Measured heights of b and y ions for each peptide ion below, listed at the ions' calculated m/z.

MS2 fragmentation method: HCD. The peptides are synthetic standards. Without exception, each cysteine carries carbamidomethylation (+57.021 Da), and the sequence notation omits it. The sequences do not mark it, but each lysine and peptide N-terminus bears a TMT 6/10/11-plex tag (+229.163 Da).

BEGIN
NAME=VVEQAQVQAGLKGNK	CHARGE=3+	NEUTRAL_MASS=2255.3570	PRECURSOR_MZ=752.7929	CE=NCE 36
M/Z,RelativeIntensity %,assignment
329.239,56,b1
376.276,100,y1
428.307,25,b2
452.803,9,y4++
490.319,13,y2
509.345,5,y5++
537.855,18,y6++
547.340,32,y3
557.350,32,b3
573.374,26,y7++
637.403,19,y8++
685.408,40,b4
686.937,18,y9++
750.967,11,y10++
756.445,31,b5
786.485,25,y11++
850.515,18,y12++
855.519,13,b12++
884.504,51,b6
904.598,18,y4
915.036,24,y13++
941.052,13,b14++
964.570,36,y14++
983.572,23,b7
1074.703,29,y6
1111.631,17,b8
1145.741,26,y7
1182.668,11,b9
1239.689,11,b10
1372.868,7,y9
END

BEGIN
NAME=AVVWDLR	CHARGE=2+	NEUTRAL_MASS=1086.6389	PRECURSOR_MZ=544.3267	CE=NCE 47
M/Z,RelativeIntensity %,assignment
175.119,53,y1
288.203,100,y2
301.207,39,b1
400.276,32,b2
403.230,1,y3
499.344,14,b3
685.423,1,b4
800.450,5,b5
END

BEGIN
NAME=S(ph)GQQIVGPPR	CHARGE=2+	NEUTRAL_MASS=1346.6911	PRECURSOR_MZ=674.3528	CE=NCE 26
M/Z,RelativeIntensity %,assignment
175.119,41,y1
272.172,13,y2
369.224,50,y3
397.169,60,b1
426.246,100,y4
454.190,4,b2
525.314,41,y5
582.249,16,b3
638.398,27,y6
710.307,28,b4
766.457,23,y7
823.391,31,b5
894.516,11,y8
922.460,48,b6
951.537,59,y9
979.481,30,b7
END

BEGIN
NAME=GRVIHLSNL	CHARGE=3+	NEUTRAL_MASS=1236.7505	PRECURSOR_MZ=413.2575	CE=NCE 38
M/Z,RelativeIntensity %,assignment
132.102,9,y1
222.150,8,b2++
246.145,1,y2
271.684,3,b3++
328.226,10,b4++
396.756,100,b5++
443.293,2,b2
453.298,14,b6++
496.814,11,b7++
542.361,2,b3
553.835,9,b8++
655.445,5,b4
792.504,5,b5
END

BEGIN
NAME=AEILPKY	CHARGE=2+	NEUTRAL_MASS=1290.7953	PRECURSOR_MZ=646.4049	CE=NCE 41
M/Z,RelativeIntensity %,assignment
182.081,2,y1
301.207,15,b1
430.250,77,b2
539.339,9,y2
543.334,74,b3
555.868,3,b6++
636.392,100,y3
656.418,54,b4
749.476,24,y4
753.471,3,b5
862.560,5,y5
991.603,5,y6
END

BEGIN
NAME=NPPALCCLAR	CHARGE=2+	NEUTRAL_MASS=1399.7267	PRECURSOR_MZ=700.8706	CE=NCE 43
M/Z,RelativeIntensity %,assignment
175.119,73,y1
246.156,7,y2
344.213,100,b1
359.240,8,y3
441.266,14,b2
480.741,8,y8++
519.271,12,y4
529.268,8,y9++
609.356,33,b4
679.301,14,y5
722.440,20,b5
792.385,15,y6
863.423,17,y7
882.471,7,b6
960.475,43,y8
1042.501,4,b7
1057.528,71,y9
1155.585,3,b8
END